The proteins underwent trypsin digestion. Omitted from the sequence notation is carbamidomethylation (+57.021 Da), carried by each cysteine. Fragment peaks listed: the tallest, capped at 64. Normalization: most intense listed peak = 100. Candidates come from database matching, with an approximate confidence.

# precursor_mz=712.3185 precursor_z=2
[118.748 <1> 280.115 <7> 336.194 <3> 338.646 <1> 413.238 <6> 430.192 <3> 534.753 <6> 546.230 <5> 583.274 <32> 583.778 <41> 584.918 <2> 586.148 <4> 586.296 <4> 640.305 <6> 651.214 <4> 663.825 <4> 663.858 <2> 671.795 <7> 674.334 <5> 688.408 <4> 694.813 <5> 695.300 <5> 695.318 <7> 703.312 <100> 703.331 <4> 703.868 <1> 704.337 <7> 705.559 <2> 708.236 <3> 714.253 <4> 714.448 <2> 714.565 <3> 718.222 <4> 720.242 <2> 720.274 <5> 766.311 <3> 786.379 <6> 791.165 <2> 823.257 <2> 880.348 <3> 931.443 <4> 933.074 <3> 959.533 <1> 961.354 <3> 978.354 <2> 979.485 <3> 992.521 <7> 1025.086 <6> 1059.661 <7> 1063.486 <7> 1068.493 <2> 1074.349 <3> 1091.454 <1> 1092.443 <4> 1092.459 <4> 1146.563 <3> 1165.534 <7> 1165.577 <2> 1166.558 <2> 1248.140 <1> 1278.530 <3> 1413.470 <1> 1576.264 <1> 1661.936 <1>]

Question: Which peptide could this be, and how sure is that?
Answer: EEPHY(+79.97)IEIWK (confidence 99%)

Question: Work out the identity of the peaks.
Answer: 688.408 [y5], 931.443 [y6 +Y(+79.97)], 1068.493 [y7 +H], 534.753 [y7(2+)], 1165.534 [y8 +P], 583.274 [y8(2+)], 978.354 [b7], 1091.454 [b8 +I], 546.230 [b8(2+)], 336.194 [y5-NH3(2+)], 718.222 [b5-H2O], 703.312 [parent-H2O(2+)], 583.778 [y8(2+) M+1]

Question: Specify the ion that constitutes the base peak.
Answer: The ion observed at m/z 703.312 is parent-H2O(2+). It represents the whole peptide after loss of water.

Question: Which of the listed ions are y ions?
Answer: y5, y6, y7 and y8.